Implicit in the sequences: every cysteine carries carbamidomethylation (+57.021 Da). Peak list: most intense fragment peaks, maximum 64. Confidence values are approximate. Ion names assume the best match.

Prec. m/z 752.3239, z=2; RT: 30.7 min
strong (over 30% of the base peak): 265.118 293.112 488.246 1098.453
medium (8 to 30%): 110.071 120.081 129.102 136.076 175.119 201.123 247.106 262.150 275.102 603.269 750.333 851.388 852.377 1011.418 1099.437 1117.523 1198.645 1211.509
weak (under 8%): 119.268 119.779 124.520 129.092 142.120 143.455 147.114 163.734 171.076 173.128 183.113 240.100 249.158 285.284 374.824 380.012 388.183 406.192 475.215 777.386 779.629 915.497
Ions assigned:
mz,ion
488.246,y4
1098.453,y9
265.118,a2
293.112,b2
851.388,y7
1011.418,y8
262.150,y2
750.333,y6
136.076,imm(Y)
603.269,y5
175.119,y1
201.123,int(LS)
275.102,b2-18
120.081,imm(F)
475.215,b4-18
388.183,b3-18
406.192,b3
183.113,int(LS-18)
173.128,int(LS-28)
Sequence: EYLSCTFDPESR (prob. 99%)
Share of listed intensity explained: 70%; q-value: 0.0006; Protein's organism: Pseudoramibacter alactolyticus

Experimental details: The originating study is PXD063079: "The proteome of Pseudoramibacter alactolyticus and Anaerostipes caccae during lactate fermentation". The study's record names Anaerostipes caccae and Pseudoramibacter alactolyticus. Proteomics of the chain-elongating bacteria Pseudoramibacter alactolyticus and Anaerostipes caccae grown on lactate with added acetate. For P. alactolyticus, the effect of leaving out acetate on the soluble proteome was also tested by comparing cultures grown on lactate with and without acetate. The sample: material: cells; time: mid-exponential phase. Cleavage enzyme: trypsin. Fragment spectra were generated by HCD and measured on Q Exactive.